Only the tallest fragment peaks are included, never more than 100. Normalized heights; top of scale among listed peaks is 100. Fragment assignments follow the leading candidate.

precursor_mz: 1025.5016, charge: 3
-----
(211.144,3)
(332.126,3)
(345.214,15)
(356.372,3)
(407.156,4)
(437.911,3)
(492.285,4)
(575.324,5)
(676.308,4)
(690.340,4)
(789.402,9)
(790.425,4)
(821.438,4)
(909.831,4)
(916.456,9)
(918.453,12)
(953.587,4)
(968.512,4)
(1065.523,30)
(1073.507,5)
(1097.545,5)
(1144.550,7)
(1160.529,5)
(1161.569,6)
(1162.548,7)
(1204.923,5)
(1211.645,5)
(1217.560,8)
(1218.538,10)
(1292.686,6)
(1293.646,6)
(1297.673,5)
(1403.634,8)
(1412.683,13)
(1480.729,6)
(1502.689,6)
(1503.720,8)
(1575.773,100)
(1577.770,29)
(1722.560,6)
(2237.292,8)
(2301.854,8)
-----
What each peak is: {"y3": 345.21, "y4": 492.29, "y7": 821.44, "y8": 968.51, "y9": 1097.55, "y11": 1297.67, "y12": 1412.68, "b10": 1161.57, "y6-H2O": 690.34, "b3-NH3": 332.13, "b9-NH3": 1073.51}
Possible sequences: {"QGYEKNELQAPIYQDSIEFIESFPTK": 0.90}
Modified residues: none; Formula: C140H208N32O46; Calculated mass: 3073.4920 Da; Error: -3.0 ppm; Intensity explained: 17%; Bond coverage: 8 of 25; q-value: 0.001; From protein: Enolase-phosphatase E1 (UTR4, Q5AM80); Position in protein: 108-133
Probable second peptide in the scan: KGSSWEAAVEDGWVPGENLFEVDEAISR (3+), giving b9 916.46, y8 918.45, y9 1065.52, b11 1160.53, b13 1403.63, b14 1502.69, y14 1575.77

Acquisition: Source organism: Candida albicans. Cleavage enzyme: trypsin. Acquired on Q Exactive.